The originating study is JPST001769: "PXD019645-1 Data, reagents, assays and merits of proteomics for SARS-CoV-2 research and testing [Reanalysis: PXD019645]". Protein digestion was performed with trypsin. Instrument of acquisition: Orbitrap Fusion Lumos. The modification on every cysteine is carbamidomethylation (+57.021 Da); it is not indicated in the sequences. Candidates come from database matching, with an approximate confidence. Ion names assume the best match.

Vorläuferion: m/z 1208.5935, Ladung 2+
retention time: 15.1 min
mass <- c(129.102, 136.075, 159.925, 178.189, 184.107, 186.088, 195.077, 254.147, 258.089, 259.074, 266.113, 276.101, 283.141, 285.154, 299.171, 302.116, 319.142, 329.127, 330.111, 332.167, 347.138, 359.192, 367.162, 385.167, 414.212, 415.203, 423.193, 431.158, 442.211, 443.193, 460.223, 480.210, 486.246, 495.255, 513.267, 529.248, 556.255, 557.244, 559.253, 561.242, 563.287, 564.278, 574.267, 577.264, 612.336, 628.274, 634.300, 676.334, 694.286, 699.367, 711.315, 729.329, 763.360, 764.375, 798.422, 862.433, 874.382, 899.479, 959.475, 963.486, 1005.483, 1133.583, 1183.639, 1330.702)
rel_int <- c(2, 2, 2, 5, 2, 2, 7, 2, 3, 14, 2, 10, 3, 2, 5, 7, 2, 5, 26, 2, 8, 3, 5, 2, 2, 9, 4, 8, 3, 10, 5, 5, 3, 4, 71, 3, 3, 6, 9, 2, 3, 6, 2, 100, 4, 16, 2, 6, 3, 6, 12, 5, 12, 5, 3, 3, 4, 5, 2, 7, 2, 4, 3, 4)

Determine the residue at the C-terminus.
Lysine [K].

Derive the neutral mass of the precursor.
The calculation (m/z − 1.00728) × 2 returns 2415.172 Da.

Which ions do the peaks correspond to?
y3 +M(ox)EK at 423.19 | y4 +G at 480.21 | y5 +P at 577.26 | y6 +V at 676.33 | y7 +S at 763.36 | y8 +V at 862.43 | y9 +T at 963.49 | y11 +GL at 1133.58 | b2 +QM(ox) at 276.10 | b3 +A at 347.14 | b4 +L at 460.22 | b5 +N at 574.27 | y1-H2O at 129.10 | y3-CH4SO at 359.19 | y5-CH4SO at 513.27 | y5-H2O at 559.25 | y6-CH4SO at 612.34 | y7-CH4SO at 699.37 | y9-CH4SO at 899.48 | y12-CH4SO at 1183.64 | y13-CH4SO at 1330.70 | b2-H2O at 258.09 | b2-NH3 at 259.07 | b3-CH4SO at 283.14 | b3-H2O at 329.13 | b3-NH3 at 330.11 | b4-H2O at 442.21 | b4-NH3 at 443.19 | b5-H2O at 556.26 | b5-NH3 at 557.24 | b6-NH3 at 628.27 | b7-NH3 at 729.33 | b9-NH3 at 1005.48 | a3 at 319.14 | internal-NA at 186.09 | internal-NGL at 285.15 | internal-ALN at 299.17 | internal-PGM(ox) at 302.12 | internal-M(ox)AL at 332.17 | internal-PGM(ox)E at 431.16 | Y immonium at 136.08

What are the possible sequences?
QM(ox)ALNATYIFNGLTVSVPGM(ox)EK (very strong, 99%)